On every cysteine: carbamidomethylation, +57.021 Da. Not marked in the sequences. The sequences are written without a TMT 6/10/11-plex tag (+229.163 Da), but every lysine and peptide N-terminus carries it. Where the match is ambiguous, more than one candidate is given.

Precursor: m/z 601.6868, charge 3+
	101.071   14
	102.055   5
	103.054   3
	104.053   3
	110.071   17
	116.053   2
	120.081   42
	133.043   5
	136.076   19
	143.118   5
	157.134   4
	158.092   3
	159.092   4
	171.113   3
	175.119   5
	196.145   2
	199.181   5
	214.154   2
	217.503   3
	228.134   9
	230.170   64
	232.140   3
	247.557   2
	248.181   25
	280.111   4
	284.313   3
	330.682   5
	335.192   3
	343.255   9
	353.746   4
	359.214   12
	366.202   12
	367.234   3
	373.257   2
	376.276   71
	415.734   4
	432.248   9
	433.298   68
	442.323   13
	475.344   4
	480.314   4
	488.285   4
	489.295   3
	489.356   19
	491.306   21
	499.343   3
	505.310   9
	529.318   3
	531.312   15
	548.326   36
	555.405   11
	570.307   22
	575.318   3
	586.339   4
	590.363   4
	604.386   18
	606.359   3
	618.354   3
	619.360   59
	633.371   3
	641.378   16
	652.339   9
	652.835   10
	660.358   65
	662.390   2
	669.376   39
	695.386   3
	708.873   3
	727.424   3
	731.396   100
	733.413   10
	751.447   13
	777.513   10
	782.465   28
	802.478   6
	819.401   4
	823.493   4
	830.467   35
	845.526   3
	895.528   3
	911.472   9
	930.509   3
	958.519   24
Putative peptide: AMVEAVQLIADGK
Assignment confidence: near certain
Elemental formula: C74[13C]8H141N17[15N]2O23S | Precursor error: +0.5 ppm | Explained intensity: 52% | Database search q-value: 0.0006 | Species: Homo sapiens | Precursor neutral mass: 1802.039 Da | Order taken from the database: A1-M2
Assignments:
mz,ion
101.07,imm Q
102.06,imm E
104.05,imm M
143.12,int. AV-CO
171.11,int. AV
228.13,int. VQ
230.17,tag ion
376.28,y(1)
432.25,b(2)
433.30,y(2)
531.31,b(3)
548.33,y(3)
619.36,y(4)
660.36,b(4)
731.40,b(5)
830.47,b(6)
845.53,y(6)
958.52,b(7)
Looks chimeric with: EPNVLICFIDK, charge 3, m/z 602.68; its peaks: y(2) 491.31, b(3) 570.31, y(3) 604.39, b(4) 669.38, b(5) 782.47

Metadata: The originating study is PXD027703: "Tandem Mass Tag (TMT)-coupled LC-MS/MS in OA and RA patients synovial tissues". Biological source: Homo sapiens. Experimental condition: run type: fraction series; material: synovial tissue; mixed groups: rheumatoid arthritis pools and osteoarthritis pools; extract: high pH reversed-phase peptide fraction. Digestion protease: trypsin. Spectra were acquired by HCD fragmentation; the instrument was Q Exactive.